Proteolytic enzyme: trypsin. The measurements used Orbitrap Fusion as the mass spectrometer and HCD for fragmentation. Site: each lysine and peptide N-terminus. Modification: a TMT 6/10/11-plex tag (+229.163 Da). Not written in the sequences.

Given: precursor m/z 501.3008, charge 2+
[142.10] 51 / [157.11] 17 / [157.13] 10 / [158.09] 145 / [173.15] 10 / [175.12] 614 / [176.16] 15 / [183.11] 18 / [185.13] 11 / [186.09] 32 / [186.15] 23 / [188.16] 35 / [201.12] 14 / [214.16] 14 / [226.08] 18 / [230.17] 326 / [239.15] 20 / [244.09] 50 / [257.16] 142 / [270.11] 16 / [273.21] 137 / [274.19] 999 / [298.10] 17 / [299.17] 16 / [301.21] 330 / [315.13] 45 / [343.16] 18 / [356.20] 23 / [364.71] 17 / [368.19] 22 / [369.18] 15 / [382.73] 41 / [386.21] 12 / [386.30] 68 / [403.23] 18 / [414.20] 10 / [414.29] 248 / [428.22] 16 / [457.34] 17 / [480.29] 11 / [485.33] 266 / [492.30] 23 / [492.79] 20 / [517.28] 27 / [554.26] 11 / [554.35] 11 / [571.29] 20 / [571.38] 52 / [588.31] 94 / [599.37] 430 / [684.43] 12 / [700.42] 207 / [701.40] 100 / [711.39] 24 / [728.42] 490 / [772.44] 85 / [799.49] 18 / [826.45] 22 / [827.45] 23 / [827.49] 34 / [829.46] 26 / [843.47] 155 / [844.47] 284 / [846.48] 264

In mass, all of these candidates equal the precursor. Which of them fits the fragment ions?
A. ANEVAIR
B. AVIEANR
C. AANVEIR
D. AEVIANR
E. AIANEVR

The answer is E.

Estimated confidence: 99%
Fragment matches: 175.12 [y1], 274.19 [y2], 403.23 [y3], 517.28 [y4], 588.31 [y5], 701.40 [y6], 301.21 [b1], 414.29 [b2], 485.33 [b3], 599.37 [b4], 728.42 [b5], 827.49 [b6], 157.11 [y1-H2O], 158.09 [y1-NH3], 257.16 [y2-NH3], 386.21 [y3-NH3], 571.29 [y5-NH3], 711.39 [b5-NH3], 273.21 [a1], 386.30 [a2], 457.34 [a3], 571.38 [a4], 700.42 [a5], 799.49 [a6], 492.30 [prec-H2O++], 492.79 [prec-NH3++], 157.13 [int. IA-CO], 185.13 [int. IA], 186.09 [int. AN], 226.08 [int. NE-H2O], 244.09 [int. NE], 299.17 [int. IAN], 315.13 [int. ANE], 343.16 [int. NEV], 414.20 [int. ANEV], 428.22 [int. IANE], 230.17 [whole tag]